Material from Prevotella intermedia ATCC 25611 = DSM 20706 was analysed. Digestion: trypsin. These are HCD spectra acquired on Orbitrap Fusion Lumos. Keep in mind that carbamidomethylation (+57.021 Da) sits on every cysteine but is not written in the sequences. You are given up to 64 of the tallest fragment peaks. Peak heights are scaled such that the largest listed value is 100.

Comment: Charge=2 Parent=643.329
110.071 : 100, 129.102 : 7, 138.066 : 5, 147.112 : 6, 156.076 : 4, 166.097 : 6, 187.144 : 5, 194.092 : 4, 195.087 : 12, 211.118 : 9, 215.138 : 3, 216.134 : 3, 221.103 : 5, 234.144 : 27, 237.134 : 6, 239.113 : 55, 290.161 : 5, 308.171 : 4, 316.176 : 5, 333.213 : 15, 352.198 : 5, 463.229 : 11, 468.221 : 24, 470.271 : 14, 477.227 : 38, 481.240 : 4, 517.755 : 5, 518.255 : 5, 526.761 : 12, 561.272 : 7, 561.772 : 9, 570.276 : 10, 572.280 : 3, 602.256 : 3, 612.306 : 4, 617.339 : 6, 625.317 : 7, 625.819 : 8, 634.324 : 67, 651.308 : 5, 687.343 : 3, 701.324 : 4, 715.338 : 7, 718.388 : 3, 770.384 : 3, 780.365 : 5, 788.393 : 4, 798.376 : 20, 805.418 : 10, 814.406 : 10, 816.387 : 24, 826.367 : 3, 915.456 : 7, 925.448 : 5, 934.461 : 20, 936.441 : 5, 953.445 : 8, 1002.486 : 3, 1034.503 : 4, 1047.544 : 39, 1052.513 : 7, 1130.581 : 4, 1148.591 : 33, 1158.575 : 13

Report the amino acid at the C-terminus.
The residue is lysine (K).

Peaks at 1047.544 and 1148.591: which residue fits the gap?
The spacing of 101.047 matches threonine (T), whose residue mass is 101.048.

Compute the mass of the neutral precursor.
From (m/z − 1.00728) × 2 we get 1284.643 Da.

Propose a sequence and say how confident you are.
1) HTRNDIDTVSK | 0.90

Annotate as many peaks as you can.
{"imm(H)": 110.071, "y1-H2O": 129.102, "y1": 147.112, "a2": 211.118, "y2-H2O": 216.134, "b2-H2O": 221.103, "y2": 234.144, "b2": 239.113, "y3": 333.213, "b8-H2O++": 468.221, "b8++": 477.227, "b9-H2O++": 517.755, "b9-H2O++ M+1": 518.255, "b9++": 526.761, "b10-H2O++": 561.272, "b10-H2O++ M+1": 561.772, "b10++": 570.276, "p-H2O++": 634.324, "a8": 925.448, "b8": 953.445, "b9-H2O": 1034.503, "y9": 1047.544, "b9": 1052.513, "y10-H2O": 1130.581, "y10": 1148.591}

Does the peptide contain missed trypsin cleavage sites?
1, located after R3.

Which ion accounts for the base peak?
m/z 110.071, ion imm(H), the immonium ion of histidine.